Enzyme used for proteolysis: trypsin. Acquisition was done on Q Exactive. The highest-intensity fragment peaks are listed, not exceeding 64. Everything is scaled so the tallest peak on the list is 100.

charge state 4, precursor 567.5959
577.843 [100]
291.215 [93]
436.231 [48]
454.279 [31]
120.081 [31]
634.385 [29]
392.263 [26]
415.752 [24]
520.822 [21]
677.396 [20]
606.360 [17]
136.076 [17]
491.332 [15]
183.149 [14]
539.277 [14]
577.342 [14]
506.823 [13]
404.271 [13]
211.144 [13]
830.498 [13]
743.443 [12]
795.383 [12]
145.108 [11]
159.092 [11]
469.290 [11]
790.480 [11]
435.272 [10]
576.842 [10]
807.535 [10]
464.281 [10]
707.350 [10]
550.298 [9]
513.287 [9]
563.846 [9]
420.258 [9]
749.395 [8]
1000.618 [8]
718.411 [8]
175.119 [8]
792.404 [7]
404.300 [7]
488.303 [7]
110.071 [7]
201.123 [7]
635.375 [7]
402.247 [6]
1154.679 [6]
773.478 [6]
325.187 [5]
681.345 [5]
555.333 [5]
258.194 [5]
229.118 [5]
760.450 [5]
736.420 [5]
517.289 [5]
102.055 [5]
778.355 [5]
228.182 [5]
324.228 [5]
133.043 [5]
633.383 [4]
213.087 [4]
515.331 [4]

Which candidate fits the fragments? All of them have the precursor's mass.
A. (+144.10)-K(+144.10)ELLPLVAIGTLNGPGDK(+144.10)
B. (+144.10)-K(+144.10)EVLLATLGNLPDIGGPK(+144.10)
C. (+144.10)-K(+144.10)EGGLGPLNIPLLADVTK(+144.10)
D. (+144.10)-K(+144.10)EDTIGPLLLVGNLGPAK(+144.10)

C - (+144.10)-K(+144.10)EGGLGPLNIPLLADVTK(+144.10). The b and y ion matches total 1 for A, 1 for B, 15 for C and 3 for D.

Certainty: almost certain
Fragment assignments:
- 577.843: b(9)(2+)
- 291.215: y(1)
- 634.385: b(10)(2+)
- 392.263: y(2)
- 415.752: b(6)(2+)
- 520.822: b(8)(2+)
- 677.396: y(5)
- 606.360: y(4)
- 491.332: y(3)
- 183.149: int PL-CO
- 211.144: int PL
- 830.498: b(6)
- 145.108: whole tag
- 790.480: y(6)
- 464.281: b(7)(2+)
- 1000.618: y(8)
- 201.123: int VT
- 1154.679: b(9)
- 773.478: b(5)
- 325.187: int PLN
- 102.055: immonium E
- 324.228: int IPL